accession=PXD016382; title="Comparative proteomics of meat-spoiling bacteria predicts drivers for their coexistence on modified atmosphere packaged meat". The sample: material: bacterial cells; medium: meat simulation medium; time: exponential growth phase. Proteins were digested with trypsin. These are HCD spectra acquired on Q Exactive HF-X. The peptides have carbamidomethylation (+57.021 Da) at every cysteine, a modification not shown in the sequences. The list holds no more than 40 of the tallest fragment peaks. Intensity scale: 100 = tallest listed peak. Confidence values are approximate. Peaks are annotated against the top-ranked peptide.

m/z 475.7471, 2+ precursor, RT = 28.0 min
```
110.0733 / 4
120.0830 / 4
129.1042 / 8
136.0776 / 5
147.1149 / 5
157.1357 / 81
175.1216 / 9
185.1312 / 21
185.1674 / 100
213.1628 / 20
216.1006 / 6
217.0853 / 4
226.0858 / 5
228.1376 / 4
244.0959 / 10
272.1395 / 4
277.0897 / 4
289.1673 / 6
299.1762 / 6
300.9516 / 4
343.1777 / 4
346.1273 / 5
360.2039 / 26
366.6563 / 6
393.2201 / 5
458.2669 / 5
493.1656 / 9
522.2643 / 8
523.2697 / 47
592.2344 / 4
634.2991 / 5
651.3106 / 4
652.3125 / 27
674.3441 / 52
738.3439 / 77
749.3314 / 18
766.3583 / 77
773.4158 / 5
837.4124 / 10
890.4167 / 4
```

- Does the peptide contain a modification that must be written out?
  None to report.

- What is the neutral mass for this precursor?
  Take the m/z, subtract 1.00728, multiply what remains by 2, and you get 949.480 Da.

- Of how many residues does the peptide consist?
  8 residues in total.

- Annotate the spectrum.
  175.1216: y1
289.1673: y2
360.2039: y3
523.2697: y4
652.3125: y5
766.3583: y6
185.1312: b2
299.1762: b3
272.1395: y2-NH3
343.1777: y3-NH3
634.2991: y5-H2O
749.3314: y6-NH3
157.1357: a2
216.1006: internal-NE-CO
226.0858: internal-NE-H2O
228.1376: internal-LN
244.0959: internal-NE
136.0776: imm(Y)

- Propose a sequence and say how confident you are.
  ALNEYANR, 99%

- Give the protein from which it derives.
  Aldo/keto reductase (RAK27_17300, A0AAW9K0N8, Carnobacterium maltaromaticum), residues 73 to 80.